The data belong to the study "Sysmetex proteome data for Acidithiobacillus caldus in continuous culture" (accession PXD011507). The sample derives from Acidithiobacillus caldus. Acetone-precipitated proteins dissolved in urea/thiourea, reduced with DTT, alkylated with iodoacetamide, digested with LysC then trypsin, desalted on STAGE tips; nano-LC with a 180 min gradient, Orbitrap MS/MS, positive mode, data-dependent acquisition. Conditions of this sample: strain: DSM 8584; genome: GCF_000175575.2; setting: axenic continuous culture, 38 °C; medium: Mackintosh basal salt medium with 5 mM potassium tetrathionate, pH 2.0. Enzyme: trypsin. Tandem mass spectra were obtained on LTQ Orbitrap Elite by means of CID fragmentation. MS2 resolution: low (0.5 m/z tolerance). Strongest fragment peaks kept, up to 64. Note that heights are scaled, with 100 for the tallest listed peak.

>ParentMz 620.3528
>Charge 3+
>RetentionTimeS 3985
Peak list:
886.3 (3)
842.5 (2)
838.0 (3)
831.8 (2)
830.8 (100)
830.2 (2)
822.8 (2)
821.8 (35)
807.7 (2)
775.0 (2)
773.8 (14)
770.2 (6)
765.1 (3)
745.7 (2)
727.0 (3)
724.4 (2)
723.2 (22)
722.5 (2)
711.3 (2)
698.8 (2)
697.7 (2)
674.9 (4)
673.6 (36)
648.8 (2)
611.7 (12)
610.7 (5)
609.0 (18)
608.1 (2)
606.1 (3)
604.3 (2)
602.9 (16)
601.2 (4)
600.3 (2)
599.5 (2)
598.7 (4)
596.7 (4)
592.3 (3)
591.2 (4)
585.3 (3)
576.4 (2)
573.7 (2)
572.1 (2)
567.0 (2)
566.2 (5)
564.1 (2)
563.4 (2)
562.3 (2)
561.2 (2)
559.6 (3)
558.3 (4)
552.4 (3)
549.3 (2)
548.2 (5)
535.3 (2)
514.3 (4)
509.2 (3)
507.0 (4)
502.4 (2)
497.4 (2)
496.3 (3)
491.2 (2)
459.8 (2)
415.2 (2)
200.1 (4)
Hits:
* AQNTVLTTALETLTARR (confidence 0.90)
Modified residues: none
Precursor error: +5.0 ppm
Observed mass: 1858.037 Da
Residues whose order the peaks leave open: A1-Q2, L6-R17
Fragment matches: 200.1 b2, 496.3 b5-H2O, 514.3 b5, 673.6 y12²⁺, 723.2 y13²⁺, 773.8 y14²⁺, 821.8 y15-H2O²⁺ or y15-NH3²⁺, 830.8 y15²⁺